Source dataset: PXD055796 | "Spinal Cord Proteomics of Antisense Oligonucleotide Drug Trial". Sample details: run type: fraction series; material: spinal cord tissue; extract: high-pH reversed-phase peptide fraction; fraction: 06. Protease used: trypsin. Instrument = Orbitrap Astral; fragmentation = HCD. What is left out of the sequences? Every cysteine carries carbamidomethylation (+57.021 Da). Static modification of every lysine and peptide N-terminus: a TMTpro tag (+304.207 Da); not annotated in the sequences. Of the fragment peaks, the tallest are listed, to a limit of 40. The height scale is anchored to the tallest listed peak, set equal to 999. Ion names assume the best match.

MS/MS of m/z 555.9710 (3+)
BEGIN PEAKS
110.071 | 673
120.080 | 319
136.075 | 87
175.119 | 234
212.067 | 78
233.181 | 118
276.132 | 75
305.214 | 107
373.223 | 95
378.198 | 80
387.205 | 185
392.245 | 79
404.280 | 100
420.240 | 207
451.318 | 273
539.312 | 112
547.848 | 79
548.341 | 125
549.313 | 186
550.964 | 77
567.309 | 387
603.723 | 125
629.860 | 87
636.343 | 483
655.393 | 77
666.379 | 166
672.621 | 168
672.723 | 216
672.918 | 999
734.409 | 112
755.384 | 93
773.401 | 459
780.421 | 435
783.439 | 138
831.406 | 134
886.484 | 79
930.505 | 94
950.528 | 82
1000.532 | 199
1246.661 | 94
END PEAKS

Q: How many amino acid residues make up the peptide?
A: Length: 11 residues.

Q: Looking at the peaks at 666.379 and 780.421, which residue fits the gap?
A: They sit 114.042 apart, and that matches asparagine (N) (residue mass 114.043).

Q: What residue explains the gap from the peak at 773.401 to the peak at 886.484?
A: The gap amounts to 113.083; the matching residue is leucine or isoleucine (L/I) at residue mass 113.084.

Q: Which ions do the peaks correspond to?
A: Imm-H = 110.07, Imm-F = 120.08, y1 = 175.12, FQ internal = 276.13, whole tag = 305.21, y6-18^2 = 378.20, y6^2 = 387.21, a1 = 392.25, b1 = 420.24, a2 = 539.31, y4 = 549.31, b2 = 567.31, y5 = 636.34, b3 = 666.38, y6-18 = 755.38, y6 = 773.40, b4 = 780.42, y7 = 886.48, y8 = 1000.53, y10 = 1246.66

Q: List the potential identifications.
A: DFVNLHSFQVR
Estimated probability: 0.99

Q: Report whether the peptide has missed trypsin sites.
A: There are none.